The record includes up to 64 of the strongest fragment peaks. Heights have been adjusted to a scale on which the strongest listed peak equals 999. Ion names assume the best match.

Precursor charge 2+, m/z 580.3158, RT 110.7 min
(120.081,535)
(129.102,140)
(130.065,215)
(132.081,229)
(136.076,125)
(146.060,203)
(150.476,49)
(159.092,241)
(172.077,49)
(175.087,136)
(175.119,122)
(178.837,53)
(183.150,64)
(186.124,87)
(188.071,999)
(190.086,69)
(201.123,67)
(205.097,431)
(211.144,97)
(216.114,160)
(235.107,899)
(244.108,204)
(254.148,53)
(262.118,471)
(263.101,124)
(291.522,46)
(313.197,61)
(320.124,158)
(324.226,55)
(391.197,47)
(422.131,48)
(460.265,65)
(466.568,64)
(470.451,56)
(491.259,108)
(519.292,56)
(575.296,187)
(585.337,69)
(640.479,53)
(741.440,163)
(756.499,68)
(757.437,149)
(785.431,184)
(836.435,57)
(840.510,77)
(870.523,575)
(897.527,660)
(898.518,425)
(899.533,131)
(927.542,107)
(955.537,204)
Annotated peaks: 205.097 is y1 | 262.118 is y2 | 585.337 is y5 | 741.440 is y6 | 840.510 is y7 | 897.527 is y8 | 263.101 is b2 | 320.124 is b3 | 575.296 is b5 | 785.431 is b7 | 898.518 is b8 | 955.537 is b9 | 244.108 is y2-H2O | 235.107 is a2 | 757.437 is a7 | 870.523 is a8 | 927.542 is a9 | 183.150 is PL-CO internal | 211.144 is PL internal | 313.197 is GVR internal | 324.226 is PLI internal | 460.265 is FGVR internal | 120.081 is immonium F | 159.092 is immonium W
Candidate: DFGVRPLIGW, 99%
PTMs: none
Intensity explained: 64%
Specificity: one end was not made by the enzyme

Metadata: The sample was digested using trypsin. Spectra were recorded on Q Exactive using HCD fragmentation.